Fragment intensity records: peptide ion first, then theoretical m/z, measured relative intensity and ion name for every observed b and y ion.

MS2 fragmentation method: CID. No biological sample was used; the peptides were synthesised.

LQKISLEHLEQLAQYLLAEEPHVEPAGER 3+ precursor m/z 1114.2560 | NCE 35
-----
mz=361.183 y=1 label=y3
mz=432.220 y=1 label=y4
mz=447.725 y=3 label=y8 2+
mz=475.277 y=2 label=b8 2+
mz=483.329 y=4 label=b4
mz=496.251 y=10 label=y9 2+
mz=529.273 y=27 label=y5
mz=560.773 y=2 label=y10 2+
mz=570.361 y=2 label=b5
mz=596.340 y=2 label=b10 2+
mz=625.294 y=2 label=y11 2+
mz=658.315 y=20 label=y6
mz=660.370 y=9 label=b11 2+
mz=683.445 y=4 label=b6
mz=716.912 y=5 label=b12 2+
mz=752.430 y=2 label=b13 2+
mz=757.384 y=13 label=y7
mz=773.897 y=2 label=y14 2+
mz=812.488 y=6 label=b7
mz=816.459 y=8 label=b14 2+
mz=855.428 y=8 label=y15 2+
mz=894.443 y=8 label=y8
mz=897.991 y=16 label=b15 2+
mz=919.458 y=7 label=y16 2+
mz=949.547 y=10 label=b8
mz=954.533 y=29 label=b16 2+
mz=991.496 y=100 label=y9
mz=1011.518 y=37 label=y18 2+
mz=1046.594 y=24 label=b18 2+
mz=1062.631 y=11 label=b9
mz=1075.547 y=9 label=y19 2+
mz=1120.538 y=6 label=y10
mz=1140.069 y=4 label=y20 2+
mz=1175.636 y=42 label=b20 2+
mz=1191.673 y=10 label=b10
mz=1196.611 y=3 label=y21 2+
mz=1224.163 y=3 label=b21 2+
mz=1249.581 y=16 label=y11
mz=1265.140 y=26 label=y22 2+
mz=1292.692 y=8 label=b22 2+
mz=1319.732 y=9 label=b11
mz=1320.618 y=31 label=y12
mz=1329.661 y=3 label=y23 2+
mz=1342.226 y=7 label=b23 2+
mz=1386.204 y=3 label=y24 2+
mz=1406.748 y=37 label=b24 2+
mz=1429.720 y=25 label=y25 2+
mz=1432.816 y=6 label=b12
mz=1433.702 y=19 label=y13
mz=1455.274 y=1 label=b25 2+
mz=1486.262 y=15 label=y26 2+
mz=1490.793 y=8 label=b26 2+
mz=1503.853 y=6 label=b13
mz=1519.303 y=2 label=b27 2+
mz=1546.786 y=4 label=y14
mz=1550.309 y=9 label=y27 2+
mz=1583.825 y=3 label=b28 2+
mz=1614.338 y=2 label=y28 2+
mz=1631.911 y=2 label=b14
mz=1709.849 y=2 label=y15
mz=1794.975 y=2 label=b15
mz=1908.059 y=2 label=b16
mz=1908.945 y=3 label=y17
-----

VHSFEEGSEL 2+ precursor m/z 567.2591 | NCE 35
-----
mz=237.135 y=2 label=b2
mz=261.145 y=8 label=y2
mz=324.167 y=3 label=b3
mz=348.177 y=2 label=y3
mz=365.164 y=2 label=b6 2+
mz=393.674 y=2 label=b7 2+
mz=405.198 y=10 label=y4
mz=437.190 y=10 label=b8 2+
mz=471.235 y=4 label=b4
mz=501.712 y=100 label=b9 2+
mz=517.725 y=1 label=y9 2+
mz=534.241 y=22 label=y5
mz=600.278 y=28 label=b5
mz=663.283 y=3 label=y6
mz=729.320 y=25 label=b6
mz=786.342 y=15 label=b7
mz=810.352 y=2 label=y7
mz=873.374 y=36 label=b8
mz=897.384 y=3 label=y8
mz=1002.416 y=61 label=b9
-----

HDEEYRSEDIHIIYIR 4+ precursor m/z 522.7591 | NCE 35
-----
mz=253.093 y=2 label=b2
mz=382.136 y=1 label=b3
mz=407.750 y=11 label=y6 2+
mz=451.266 y=12 label=y3
mz=464.292 y=77 label=y7 2+
mz=471.201 y=20 label=b11 3+
mz=472.265 y=2 label=y11 3+
mz=508.895 y=6 label=b12 3+
mz=511.178 y=10 label=b4
mz=546.590 y=2 label=b13 3+
mz=564.350 y=22 label=y4
mz=569.634 y=2 label=y13 3+
mz=581.226 y=100 label=b9 2+
mz=600.944 y=1 label=b14 3+
mz=612.648 y=5 label=y14 3+
mz=629.843 y=1 label=y10 2+
mz=637.768 y=15 label=b10 2+
mz=638.639 y=4 label=b15 3+
mz=650.990 y=14 label=y15 3+
mz=677.434 y=21 label=y5
mz=706.297 y=15 label=b11 2+
mz=789.425 y=1 label=y12 2+
-----

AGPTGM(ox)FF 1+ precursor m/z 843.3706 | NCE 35
-----
mz=313.155 y=6 label=y2
mz=327.166 y=1 label=b4
mz=384.188 y=2 label=b5
mz=460.190 y=8 label=y3
mz=517.212 y=4 label=y4
mz=531.223 y=33 label=b6
mz=618.259 y=2 label=y5
mz=678.292 y=60 label=b7
mz=715.312 y=100 label=y6
mz=772.333 y=8 label=y7
-----

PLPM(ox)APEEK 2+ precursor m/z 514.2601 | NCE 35
-----
mz=211.144 y=13 label=b2
mz=276.155 y=6 label=y2
mz=405.198 y=2 label=y3
mz=409.192 y=100 label=y7 2+
mz=455.232 y=3 label=b4
mz=465.734 y=8 label=y8 2+
mz=502.251 y=14 label=y4
mz=526.269 y=2 label=b5
mz=573.288 y=4 label=y5
mz=623.322 y=4 label=b6
mz=720.323 y=2 label=y6
mz=752.365 y=6 label=b7
mz=817.376 y=64 label=y7
mz=881.407 y=3 label=b8
mz=930.460 y=2 label=y8
-----

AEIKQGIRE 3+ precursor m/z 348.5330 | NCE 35
-----
mz=201.087 y=16 label=b2
mz=304.162 y=2 label=y2
mz=365.714 y=6 label=y6 2+
mz=422.256 y=100 label=y7 2+
mz=474.267 y=2 label=y4
mz=486.777 y=8 label=y8 2+
mz=602.326 y=1 label=y5
-----